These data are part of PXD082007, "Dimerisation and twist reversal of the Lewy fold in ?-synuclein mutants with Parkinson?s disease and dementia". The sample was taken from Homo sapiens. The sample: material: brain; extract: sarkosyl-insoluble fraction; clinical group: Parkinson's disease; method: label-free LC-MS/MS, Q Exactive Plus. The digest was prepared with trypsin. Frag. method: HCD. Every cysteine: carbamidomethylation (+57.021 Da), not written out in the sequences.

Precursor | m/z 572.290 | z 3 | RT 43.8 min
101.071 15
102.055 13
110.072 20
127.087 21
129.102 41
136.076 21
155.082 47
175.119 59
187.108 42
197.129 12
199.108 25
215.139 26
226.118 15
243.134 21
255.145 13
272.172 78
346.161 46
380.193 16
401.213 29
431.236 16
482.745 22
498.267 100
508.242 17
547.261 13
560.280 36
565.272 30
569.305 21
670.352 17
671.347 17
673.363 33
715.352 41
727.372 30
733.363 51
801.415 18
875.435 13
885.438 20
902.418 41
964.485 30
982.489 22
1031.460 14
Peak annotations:
y1: 175.119
y2: 272.172
y3: 401.213
y4: 498.267
y5: 569.305
y6: 670.352
y7: 727.372
y9: 885.438
y10: 982.489
b2: 155.082
b3: 226.118
b8: 565.272
b10: 733.363
y2-NH3: 255.145
y10-H2O: 964.485
y10-H2O++: 482.745
b8-H2O: 547.261
b10-H2O: 715.352
a2: 127.087
imm(E): 102.055
Proposed sequence: GPAGAGPGPAPGTGTAPEPR
Confidence in the match: 0.99
PTMs: none
Formula: C73H115N23O25
Theoretical neutral mass: 1713.8434 Da
Share of listed intensity explained: 58%
Bonds covered: 12 of 19
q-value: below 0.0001
Organism: Homo sapiens
Probable second peptide in the scan: RKQEELQQLEQQR (3+), giving y3 431.236, y4 560.280, b5 671.347, y5 673.363, y6 801.415